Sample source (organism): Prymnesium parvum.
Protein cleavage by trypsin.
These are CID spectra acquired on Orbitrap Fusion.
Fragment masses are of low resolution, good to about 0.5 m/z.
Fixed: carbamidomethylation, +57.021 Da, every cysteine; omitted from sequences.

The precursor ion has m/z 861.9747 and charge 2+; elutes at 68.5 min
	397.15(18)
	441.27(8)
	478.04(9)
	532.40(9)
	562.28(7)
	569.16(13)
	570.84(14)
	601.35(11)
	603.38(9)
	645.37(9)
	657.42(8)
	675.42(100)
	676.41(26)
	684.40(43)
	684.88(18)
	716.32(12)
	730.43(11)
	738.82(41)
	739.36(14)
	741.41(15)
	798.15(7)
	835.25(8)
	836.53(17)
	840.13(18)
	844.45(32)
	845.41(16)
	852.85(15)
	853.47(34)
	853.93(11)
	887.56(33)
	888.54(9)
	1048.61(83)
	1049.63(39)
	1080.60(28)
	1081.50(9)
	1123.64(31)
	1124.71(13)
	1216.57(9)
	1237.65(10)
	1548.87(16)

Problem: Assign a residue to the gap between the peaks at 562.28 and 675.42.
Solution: The spacing comes out at 113.14. That corresponds to leucine or isoleucine (L/I), residue mass 113.08.

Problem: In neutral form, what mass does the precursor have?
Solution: Take the m/z, subtract 1.00728, multiply what remains by 2, and you get 1721.935 Da.

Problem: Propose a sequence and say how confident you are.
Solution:
1. LLELNPRPDISTQAR (prob. 0.99)

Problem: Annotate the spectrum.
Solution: 441.27 a4; 562.28 y5; 570.84 y10²⁺; 657.42 y6-H2O; 675.42 y6; 676.41 y6 M+1; 684.40 y12²⁺; 836.53 b7; 853.47 precursor-H2O²⁺; 887.56 y8; 888.54 y8 M+1; 1048.61 b9; 1049.63 b9 M+1; 1123.64 y10-NH3; 1124.71 y10-NH3 M+1; 1237.65 y11-NH3; 1548.87 b14

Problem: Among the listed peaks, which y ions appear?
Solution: y5, y6, y8, y10 and y12.

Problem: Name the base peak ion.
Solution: At m/z 675.42 the ion is y6, which denotes the last 6 residues (ISTQAR), charge 1+.